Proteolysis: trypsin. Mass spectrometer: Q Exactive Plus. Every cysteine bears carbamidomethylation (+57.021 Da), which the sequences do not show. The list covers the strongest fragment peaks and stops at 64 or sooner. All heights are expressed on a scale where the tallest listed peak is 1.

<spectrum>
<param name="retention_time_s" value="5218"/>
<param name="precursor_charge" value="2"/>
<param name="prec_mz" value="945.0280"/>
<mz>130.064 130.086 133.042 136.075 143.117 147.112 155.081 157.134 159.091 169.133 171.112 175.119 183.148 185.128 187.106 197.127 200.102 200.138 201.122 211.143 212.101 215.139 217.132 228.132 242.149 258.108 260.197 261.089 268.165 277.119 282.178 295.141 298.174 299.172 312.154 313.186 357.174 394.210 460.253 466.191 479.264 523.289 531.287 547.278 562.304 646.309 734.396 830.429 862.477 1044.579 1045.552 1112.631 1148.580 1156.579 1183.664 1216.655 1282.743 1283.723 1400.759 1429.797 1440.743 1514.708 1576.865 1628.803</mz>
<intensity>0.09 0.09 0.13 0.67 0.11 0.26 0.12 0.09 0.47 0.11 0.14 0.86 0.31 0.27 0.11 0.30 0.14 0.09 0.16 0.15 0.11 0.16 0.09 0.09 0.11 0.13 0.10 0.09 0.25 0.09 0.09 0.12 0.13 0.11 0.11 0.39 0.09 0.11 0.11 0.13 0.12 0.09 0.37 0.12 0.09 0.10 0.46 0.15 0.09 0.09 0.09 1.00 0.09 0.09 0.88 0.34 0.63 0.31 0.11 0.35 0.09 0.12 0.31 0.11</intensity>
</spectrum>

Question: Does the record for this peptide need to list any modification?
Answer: No.

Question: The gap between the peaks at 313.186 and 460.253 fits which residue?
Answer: Peak-to-peak difference 147.067; matches phenylalanine (F), residue mass 147.068.

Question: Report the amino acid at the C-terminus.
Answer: Arginine, written R.

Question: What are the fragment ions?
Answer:
175.119 y1
547.278 y5
1112.631 y10
1183.664 y11
1282.743 y12
1576.865 y14
185.128 b2
313.186 b3
460.253 b4
1429.797 b13
157.134 a2
268.165 int(VAP)
282.178 int(APL)
394.210 int(FFV)

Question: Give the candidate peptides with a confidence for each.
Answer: LAQFFVAPLLLESAVDR
Posterior probability: 0.99
Other candidates: none

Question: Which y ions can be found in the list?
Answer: y1, y5, y10, y11, y12 and y14.